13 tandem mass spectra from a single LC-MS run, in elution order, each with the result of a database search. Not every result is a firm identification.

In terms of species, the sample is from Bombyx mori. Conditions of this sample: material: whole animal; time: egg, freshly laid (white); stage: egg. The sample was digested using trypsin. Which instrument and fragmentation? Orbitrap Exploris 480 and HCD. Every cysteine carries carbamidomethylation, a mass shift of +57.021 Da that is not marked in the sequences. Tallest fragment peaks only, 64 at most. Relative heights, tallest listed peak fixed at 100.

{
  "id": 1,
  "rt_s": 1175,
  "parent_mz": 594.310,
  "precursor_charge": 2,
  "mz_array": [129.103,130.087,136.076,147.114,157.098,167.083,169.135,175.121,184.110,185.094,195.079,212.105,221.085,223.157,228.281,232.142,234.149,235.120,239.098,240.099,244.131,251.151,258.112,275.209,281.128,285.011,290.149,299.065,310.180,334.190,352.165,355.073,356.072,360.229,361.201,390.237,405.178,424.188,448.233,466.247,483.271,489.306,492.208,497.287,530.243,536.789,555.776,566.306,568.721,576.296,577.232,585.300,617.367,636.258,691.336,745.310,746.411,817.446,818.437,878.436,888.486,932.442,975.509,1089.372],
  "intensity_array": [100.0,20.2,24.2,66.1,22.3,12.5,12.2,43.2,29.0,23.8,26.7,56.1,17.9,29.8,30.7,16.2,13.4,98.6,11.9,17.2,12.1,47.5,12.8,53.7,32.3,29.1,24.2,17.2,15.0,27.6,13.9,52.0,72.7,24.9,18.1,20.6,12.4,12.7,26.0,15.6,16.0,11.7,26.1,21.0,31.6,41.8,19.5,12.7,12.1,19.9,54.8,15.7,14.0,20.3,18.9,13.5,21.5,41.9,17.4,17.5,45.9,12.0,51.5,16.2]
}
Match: NPSAAEQVDKK selected as M+1
Est. probability: 99%
Other candidates: none close
Modifications: none
Molecular formula: C49H83N15O19
Calculated monoisotopic mass: 1185.5990 Da
Peak labels: y1 147.114, y2 275.209, y3 390.237, y4 489.306, y5 617.367, y6 746.411, y7 817.446, y8 888.486, y9 975.509, y10++ 536.789, b2 212.105, y1-H2O 129.103, y1-NH3 130.087, b2-NH3 195.079, b3-H2O 281.128, b4-H2O 352.165, b5-NH3 424.188, a2 184.110, precursor-NH3++ 585.300

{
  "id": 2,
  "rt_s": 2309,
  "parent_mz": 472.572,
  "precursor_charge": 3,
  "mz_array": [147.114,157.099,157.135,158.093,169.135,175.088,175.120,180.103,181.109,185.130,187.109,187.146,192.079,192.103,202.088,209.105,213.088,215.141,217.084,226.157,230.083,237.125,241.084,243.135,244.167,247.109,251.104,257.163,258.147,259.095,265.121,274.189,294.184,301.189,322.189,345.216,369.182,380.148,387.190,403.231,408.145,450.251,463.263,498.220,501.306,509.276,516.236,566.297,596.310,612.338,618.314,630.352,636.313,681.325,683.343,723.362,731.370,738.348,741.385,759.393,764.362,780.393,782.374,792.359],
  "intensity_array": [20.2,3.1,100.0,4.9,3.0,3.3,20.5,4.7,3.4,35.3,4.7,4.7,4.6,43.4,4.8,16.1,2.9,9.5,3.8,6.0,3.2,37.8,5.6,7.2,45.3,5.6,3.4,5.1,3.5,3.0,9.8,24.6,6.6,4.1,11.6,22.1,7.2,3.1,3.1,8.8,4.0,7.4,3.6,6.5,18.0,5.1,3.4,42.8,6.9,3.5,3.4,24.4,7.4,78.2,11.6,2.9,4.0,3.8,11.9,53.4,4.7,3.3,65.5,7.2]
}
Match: AHLQEGPSSGSAFK
Est. probability: 90%
Other candidates: none close
Modifications: none
Molecular formula: C61H94N18O21
Calculated monoisotopic mass: 1414.6841 Da
Peak labels: y1 147.114, y2 294.184, y5 509.276, y6 596.310, y7 683.343, y8 780.393, b2 209.105, b3 322.189, b4 450.251, b6 636.313, a2 181.109

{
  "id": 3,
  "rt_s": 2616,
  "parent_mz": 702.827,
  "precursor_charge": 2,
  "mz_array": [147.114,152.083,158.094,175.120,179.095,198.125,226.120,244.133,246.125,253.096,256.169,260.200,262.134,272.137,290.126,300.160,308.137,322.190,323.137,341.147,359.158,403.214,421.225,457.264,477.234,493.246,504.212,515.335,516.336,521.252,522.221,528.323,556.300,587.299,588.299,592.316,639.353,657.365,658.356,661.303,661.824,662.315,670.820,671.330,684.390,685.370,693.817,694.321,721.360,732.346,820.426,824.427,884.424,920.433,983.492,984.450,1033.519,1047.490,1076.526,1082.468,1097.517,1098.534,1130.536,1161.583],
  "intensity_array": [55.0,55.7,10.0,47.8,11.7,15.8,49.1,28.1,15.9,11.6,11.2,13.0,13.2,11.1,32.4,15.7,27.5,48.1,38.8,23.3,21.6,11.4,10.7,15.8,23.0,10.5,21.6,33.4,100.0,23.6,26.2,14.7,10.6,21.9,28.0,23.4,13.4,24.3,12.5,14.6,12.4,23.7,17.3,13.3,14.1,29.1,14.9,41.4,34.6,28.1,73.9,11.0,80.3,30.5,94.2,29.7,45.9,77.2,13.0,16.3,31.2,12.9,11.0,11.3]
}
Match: DNKYYEANM[Oxidation]IK
Est. probability: 90%
Other candidates: none close
Modifications: oxidation on M9
Molecular formula: C61H93N15O21S
Calculated monoisotopic mass: 1403.6391 Da
Peak labels: y1 147.114, y2 260.200, y5 592.316, y6 721.360, y7 884.424, y8 1047.490, y9++ 588.299, y6-CH4SO 657.365, y7-CH4SO 820.426, y8-CH4SO 983.492, y9-CH4SO++ 556.300, b3-NH3 341.147, b4-NH3 504.212, precursor-NH3++ 694.321

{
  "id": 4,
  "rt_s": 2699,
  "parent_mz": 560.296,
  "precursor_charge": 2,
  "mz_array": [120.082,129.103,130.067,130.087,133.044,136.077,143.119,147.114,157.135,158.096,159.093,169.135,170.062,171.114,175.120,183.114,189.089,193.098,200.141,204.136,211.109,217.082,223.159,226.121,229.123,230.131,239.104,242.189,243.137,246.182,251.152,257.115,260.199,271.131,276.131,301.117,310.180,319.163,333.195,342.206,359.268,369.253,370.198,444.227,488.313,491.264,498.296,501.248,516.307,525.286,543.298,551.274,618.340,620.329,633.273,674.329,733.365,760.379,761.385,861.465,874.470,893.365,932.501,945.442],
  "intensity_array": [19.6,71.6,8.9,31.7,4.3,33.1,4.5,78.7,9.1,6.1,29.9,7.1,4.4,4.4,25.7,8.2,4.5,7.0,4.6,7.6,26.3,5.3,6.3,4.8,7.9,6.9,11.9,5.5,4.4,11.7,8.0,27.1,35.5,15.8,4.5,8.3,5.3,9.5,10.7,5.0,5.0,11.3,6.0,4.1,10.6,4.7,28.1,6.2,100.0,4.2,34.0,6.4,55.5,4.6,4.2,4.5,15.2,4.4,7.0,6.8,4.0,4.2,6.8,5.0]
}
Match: WAKDPAFQR selected as M+1
Est. probability: 99%
Other candidates: none close
Modifications: none
Molecular formula: C52H75N15O13
Calculated monoisotopic mass: 1117.5669 Da
Source protein: Alpha-1,4 glucan phosphorylase (100144545, B2CMB5)
Position in protein: 524-532
Peak labels: y1 175.120, y5 618.340, y6 733.365, y7 861.465, y8 932.501, b4 501.248, y1-NH3 158.096, a2 230.131, immonium F 120.082, immonium W 159.093

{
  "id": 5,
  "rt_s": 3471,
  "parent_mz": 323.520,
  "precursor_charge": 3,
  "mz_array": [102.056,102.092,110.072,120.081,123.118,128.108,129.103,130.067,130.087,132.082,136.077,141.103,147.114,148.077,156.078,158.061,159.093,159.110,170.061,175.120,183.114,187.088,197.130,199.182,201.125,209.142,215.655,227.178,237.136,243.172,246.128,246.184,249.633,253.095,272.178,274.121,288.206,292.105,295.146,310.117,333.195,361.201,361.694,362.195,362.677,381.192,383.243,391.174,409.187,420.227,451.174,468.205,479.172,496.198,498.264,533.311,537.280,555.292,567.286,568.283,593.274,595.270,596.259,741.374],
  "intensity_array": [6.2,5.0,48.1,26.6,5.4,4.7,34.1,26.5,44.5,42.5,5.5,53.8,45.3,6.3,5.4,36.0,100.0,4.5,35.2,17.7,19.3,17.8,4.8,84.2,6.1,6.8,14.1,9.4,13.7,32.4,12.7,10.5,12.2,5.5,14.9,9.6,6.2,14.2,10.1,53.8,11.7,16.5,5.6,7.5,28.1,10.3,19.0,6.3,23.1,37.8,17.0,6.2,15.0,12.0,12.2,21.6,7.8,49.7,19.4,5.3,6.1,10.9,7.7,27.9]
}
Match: LLWGDHVK selected as M+1
Est. probability: 99%
Other candidates: none close
Modifications: none
Molecular formula: C46H70N12O11
Calculated monoisotopic mass: 966.5287 Da
Source protein: Ubiquitin carboxyl-terminal hydrolase MINDY (101740373, A0A8R2AM44)
Position in protein: 18-25
Peak labels: y1 147.114, y2 246.184, y3 383.243, y5 555.292, y6 741.374, b2 227.178, y1-H2O 129.103, y1-NH3 130.087, y5-H2O 537.280, y6-NH3++ 362.677, a2 199.182, GDH internal 310.117, GDHV internal 409.187, WGDH internal 496.198, immonium H 110.072, immonium W 159.093

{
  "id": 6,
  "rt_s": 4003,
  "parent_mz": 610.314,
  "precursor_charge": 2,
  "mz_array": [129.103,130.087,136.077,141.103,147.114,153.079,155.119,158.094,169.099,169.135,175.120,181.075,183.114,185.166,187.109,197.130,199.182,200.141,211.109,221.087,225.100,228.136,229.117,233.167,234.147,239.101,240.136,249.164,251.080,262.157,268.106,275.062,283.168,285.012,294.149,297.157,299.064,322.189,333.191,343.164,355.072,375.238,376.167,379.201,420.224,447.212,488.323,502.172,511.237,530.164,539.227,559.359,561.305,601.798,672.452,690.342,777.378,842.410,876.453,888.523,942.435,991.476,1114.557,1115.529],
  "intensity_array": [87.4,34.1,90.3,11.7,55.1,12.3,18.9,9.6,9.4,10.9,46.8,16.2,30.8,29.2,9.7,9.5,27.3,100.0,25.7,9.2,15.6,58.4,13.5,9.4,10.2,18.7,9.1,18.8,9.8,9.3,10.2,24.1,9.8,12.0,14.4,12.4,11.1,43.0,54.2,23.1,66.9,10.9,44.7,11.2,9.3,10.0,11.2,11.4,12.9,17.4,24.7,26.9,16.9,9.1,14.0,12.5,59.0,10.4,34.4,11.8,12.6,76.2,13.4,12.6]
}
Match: NLDVSELDGTR selected as M+1
Est. probability: 90%
Other candidates: none close
Modifications: none
Molecular formula: C49H83N15O21
Calculated monoisotopic mass: 1217.5888 Da
Peak labels: y1 175.120, y3 333.191, y5 561.305, y6 690.342, y7 777.378, y8 876.453, y9 991.476, b2 228.136, b3 343.164, y1-NH3 158.094, b2-NH3 211.109, a2 200.141

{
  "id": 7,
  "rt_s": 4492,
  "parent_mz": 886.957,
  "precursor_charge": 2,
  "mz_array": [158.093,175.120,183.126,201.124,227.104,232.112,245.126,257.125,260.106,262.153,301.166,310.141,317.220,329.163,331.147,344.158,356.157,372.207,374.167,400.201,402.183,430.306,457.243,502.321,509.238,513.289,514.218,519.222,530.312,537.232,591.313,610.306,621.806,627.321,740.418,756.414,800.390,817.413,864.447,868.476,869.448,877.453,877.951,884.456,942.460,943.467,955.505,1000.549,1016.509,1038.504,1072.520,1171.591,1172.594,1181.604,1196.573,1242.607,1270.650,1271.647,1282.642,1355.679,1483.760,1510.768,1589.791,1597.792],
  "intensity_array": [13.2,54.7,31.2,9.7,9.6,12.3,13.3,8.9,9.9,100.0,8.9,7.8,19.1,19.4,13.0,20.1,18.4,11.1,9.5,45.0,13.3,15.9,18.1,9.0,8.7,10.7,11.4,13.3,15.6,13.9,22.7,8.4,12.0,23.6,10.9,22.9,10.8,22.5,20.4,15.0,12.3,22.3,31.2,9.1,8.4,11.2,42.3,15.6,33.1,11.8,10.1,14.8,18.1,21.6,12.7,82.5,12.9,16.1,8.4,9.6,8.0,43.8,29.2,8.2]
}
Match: no confident match

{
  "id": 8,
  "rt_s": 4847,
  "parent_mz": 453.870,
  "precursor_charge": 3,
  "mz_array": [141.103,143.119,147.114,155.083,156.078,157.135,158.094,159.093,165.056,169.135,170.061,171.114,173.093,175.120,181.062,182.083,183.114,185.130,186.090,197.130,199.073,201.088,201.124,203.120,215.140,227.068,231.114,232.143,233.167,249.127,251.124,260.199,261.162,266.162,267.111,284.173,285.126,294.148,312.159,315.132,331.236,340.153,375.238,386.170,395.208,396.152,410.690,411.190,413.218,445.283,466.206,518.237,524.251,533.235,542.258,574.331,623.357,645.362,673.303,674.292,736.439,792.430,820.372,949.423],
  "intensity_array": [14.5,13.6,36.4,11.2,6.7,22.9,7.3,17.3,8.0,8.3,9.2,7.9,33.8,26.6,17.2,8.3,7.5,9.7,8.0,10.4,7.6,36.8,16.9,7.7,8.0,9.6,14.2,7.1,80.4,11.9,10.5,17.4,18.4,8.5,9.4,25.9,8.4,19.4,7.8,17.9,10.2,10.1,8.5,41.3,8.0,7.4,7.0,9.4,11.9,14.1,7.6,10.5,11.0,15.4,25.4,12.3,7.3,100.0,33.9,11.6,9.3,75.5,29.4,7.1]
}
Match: [Glu->pyro-Glu]-EDLAEFMEEHK
Est. probability: 70%
Other candidates: none close
Peak labels: y1 147.114, y2 284.173, y3 413.218, y4 542.258, y5 673.303, y6 820.372, y6++ 410.690, y7 949.423, b2 227.068, b3 340.153, b4 411.190, y2-H2O 266.162, y3-H2O 395.208, y4-H2O 524.251, y7-H2O++ 466.206, a2 199.073, a3 312.159, EEH internal 396.152

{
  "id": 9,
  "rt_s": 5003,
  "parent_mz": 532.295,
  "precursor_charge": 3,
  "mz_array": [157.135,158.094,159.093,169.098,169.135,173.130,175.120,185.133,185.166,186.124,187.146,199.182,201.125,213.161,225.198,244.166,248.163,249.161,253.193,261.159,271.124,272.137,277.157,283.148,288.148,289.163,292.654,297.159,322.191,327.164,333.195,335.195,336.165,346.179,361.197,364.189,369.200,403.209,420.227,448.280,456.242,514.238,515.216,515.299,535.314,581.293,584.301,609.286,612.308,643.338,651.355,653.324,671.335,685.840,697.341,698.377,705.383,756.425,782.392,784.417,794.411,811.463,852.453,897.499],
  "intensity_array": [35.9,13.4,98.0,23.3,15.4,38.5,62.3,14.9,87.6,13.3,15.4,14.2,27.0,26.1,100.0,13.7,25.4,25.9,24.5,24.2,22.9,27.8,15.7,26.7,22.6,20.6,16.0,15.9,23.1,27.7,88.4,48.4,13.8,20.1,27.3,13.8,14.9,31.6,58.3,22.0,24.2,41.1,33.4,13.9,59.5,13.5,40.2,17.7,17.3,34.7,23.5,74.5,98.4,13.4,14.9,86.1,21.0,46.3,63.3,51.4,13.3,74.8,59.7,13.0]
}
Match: MRPAQSILYSLSTK
Est. probability: 99%
Other candidates: none close
Modifications: none
Molecular formula: C70H119N19O21S
Calculated monoisotopic mass: 1593.8549 Da
Peak labels: y2 248.163, y3 335.195, y4 448.280, y5 535.314, y6 698.377, y7 811.463, b2 288.148, b4 456.242, b5 584.301, b5++ 292.654, b6 671.335, b7 784.417, b8 897.499, b2-NH3 271.124, b6-H2O 653.324, b6-H2O++ 327.164, a6 643.338, a7 756.425, PAQ internal 297.159, LYS-H2O internal 346.179, LYS internal 364.189

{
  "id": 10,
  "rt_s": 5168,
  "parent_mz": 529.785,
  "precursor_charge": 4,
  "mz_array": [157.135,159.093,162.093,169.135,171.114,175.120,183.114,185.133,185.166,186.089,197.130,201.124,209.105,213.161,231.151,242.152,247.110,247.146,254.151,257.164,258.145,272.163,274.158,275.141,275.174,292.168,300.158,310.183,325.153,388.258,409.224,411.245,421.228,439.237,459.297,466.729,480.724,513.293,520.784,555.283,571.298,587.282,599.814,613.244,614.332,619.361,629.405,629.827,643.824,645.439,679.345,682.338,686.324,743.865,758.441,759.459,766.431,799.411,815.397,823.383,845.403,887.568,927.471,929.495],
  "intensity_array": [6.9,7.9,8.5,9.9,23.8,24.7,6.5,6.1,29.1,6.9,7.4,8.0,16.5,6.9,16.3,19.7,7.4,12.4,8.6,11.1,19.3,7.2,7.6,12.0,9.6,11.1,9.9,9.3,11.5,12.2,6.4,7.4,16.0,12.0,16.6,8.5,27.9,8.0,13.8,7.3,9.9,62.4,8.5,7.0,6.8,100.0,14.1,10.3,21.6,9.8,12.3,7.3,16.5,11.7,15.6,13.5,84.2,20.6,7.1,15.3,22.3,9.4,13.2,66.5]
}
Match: HAQM[Oxidation]EPLHVNLAEVAALQK selected as M+1
Est. probability: 98%
Other candidates: none close
Modifications: oxidation on M4
Molecular formula: C92H151N27O28S
Calculated monoisotopic mass: 2114.0943 Da
Source protein: MOSC domain-containing protein (692954, A0A8R2RB64)
Position in protein: 120-138
Peak labels: y2 275.174, y3 388.258, y4 459.297, y6 629.405, y7 758.441, b2 209.105, b5 613.244, b7 823.383, b8++ 480.724, b10++ 587.282, b11++ 643.824, b12++ 679.345, b13++ 743.865, y2-H2O 257.164, y2-NH3 258.145, VAA internal 242.152, AEV internal 300.158

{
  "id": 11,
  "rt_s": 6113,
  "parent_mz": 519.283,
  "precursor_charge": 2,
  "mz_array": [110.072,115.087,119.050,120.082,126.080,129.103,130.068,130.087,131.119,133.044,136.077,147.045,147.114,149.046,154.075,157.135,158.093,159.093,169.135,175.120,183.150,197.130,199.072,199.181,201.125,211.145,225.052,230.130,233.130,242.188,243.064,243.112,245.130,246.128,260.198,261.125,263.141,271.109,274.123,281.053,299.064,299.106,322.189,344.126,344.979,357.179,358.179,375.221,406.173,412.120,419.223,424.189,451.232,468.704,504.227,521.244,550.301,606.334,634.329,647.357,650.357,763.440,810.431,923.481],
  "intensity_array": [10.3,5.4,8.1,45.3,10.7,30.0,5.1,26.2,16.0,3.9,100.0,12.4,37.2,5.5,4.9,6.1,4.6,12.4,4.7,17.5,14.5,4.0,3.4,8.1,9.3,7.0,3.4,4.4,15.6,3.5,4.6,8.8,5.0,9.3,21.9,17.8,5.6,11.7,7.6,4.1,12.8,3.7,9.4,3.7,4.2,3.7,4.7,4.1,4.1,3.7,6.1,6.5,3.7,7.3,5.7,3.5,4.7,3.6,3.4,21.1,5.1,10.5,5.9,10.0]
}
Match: LCLENFLK selected as M+1
Est. probability: 98%
Other candidates: none close
Modifications: only the fixed ones
Molecular formula: C47H77N11O13S
Calculated monoisotopic mass: 1035.5423 Da
Peak labels: y1 147.114, y2 260.198, y5 650.357, y6 763.440, b2 274.123, y1-H2O 129.103, y1-NH3 130.087, y2-H2O 242.188, a2 246.128, LEN internal 357.179, immonium F 120.082, immonium C(cam) 133.044

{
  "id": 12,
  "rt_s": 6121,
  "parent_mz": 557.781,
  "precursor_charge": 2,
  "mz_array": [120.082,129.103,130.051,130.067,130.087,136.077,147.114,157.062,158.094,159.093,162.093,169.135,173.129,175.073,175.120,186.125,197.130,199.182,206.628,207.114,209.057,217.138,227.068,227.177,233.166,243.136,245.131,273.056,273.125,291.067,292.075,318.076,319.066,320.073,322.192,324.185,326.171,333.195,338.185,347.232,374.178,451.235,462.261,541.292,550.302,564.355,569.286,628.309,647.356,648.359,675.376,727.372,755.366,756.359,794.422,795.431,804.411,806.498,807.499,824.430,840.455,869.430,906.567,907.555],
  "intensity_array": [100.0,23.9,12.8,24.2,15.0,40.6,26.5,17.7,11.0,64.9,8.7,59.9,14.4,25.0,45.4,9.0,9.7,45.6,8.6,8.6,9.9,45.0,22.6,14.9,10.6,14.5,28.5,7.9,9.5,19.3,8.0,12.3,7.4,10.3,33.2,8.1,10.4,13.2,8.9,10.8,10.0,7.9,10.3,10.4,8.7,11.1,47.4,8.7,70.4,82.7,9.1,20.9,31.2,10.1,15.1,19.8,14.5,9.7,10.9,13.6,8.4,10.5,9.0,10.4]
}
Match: none found

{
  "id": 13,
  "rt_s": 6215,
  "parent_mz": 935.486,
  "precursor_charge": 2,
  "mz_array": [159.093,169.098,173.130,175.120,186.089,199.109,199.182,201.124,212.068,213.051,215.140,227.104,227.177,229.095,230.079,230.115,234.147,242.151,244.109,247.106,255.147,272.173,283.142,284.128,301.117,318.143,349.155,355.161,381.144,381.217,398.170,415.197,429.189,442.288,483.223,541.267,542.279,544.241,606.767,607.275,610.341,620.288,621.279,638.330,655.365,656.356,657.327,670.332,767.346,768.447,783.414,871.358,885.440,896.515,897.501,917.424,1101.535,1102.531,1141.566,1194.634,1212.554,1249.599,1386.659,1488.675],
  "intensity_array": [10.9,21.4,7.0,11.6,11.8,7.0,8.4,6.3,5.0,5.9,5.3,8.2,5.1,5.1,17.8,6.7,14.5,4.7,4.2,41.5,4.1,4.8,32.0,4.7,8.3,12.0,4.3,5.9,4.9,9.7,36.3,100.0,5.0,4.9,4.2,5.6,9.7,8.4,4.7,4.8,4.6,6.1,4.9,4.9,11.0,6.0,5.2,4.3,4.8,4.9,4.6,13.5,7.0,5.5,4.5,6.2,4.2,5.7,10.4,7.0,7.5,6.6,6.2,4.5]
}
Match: LIGWGQIQGGTTIEPANN selected as M+1
Est. probability: 99%
Other candidates: none close
Modifications: none
Molecular formula: C82H129N23O27
Calculated monoisotopic mass: 1867.9428 Da
Source protein: protein-synthesizing GTPase (eIF2g, Q684K3)
Position in protein: 451-468
Peak labels: y2 247.106, y3 318.143, y4 415.197, y5 544.241, y6 657.327, y11 1101.535, b2 227.177, b6 655.365, b7 768.447, b8 896.515, y2-H2O 229.095, y2-NH3 230.079, y3-NH3 301.117, y4-NH3 398.170, b6-NH3 638.330, b12-H2O 1194.634, a2 199.182, PA internal 169.098, GQ internal 186.089, EP-CO internal 199.109, TI internal 215.140, EP internal 227.104, QI internal 242.151, GW internal 244.109, PAN internal 283.142, GWGQ internal 429.189, immonium W 159.093, y11 M+1 1102.531